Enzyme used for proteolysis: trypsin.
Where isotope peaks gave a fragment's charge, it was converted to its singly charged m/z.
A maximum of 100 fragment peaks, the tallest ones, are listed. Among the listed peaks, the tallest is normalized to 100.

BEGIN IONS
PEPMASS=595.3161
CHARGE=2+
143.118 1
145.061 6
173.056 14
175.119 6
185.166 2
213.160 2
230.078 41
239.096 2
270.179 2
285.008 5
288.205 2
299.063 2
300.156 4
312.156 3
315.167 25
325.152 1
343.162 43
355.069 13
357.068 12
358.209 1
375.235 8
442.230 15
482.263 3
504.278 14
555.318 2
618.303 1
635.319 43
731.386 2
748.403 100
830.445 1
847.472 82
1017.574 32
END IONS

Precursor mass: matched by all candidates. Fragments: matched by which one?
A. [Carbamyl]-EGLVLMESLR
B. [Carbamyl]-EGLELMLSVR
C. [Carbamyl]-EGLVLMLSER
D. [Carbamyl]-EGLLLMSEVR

Option A, [Carbamyl]-EGLVLMESLR. b and y ions matched to peaks: 13 for A, 6 for B, 11 for C and 6 for D.

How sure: good, 90%
Assignments: 145.06 = a1; 173.06 = b1; 175.12 = y1; 185.17 = internal-LV-CO; 213.16 = internal-LV; 230.08 = b2; 270.18 = internal-GLV; 288.21 = y2; 315.17 = a3; 325.15 = b3-H2O; 343.16 = b3; 358.21 = y3-NH3; 375.24 = y3; 442.23 = b4; 504.28 = y4; 555.32 = b5; 635.32 = y5; 748.40 = y6; 830.45 = y7-NH3; 847.47 = y7; 1017.57 = y9